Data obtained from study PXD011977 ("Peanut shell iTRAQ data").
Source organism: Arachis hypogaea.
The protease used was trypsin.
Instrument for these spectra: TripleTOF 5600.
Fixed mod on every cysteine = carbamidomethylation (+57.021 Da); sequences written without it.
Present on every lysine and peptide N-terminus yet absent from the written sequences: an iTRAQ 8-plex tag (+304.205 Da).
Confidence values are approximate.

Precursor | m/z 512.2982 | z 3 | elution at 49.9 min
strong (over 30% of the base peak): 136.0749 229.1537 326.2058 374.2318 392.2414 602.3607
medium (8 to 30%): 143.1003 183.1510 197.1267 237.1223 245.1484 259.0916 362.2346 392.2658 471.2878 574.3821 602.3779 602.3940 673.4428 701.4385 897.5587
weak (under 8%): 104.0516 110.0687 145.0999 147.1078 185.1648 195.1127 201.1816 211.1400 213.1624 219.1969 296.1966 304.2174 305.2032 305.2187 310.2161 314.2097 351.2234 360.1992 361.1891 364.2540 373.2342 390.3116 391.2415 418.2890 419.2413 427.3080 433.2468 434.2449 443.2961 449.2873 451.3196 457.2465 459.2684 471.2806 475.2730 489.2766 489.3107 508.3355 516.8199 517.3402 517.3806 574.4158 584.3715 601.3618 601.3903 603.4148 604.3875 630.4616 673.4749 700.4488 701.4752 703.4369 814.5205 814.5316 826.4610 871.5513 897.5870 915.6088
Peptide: SPIVITYMPPI (99%)
Modifications: only the fixed ones; Elemental formula: C66[13C]7H119N14[15N]O18S; Theoretical neutral mass: 1533.8783 Da; Backbone bonds with an ion: 7 of 10; Neutral mass: 1533.873 Da; Order not fixed by the main ion series: P2-I3, T6-Y7, P10-I11
Marked peaks:
104.0516 M immonium
136.0749 Y immonium
195.1127 PP internal
229.1537 y2
326.2058 y3
392.2414 b1
457.2465 y4
471.2878 b2-H2O
574.3821 a3
584.3715 b3-H2O
602.3779 b3
701.4385 b4
814.5316 b5
897.5587 b6-H2O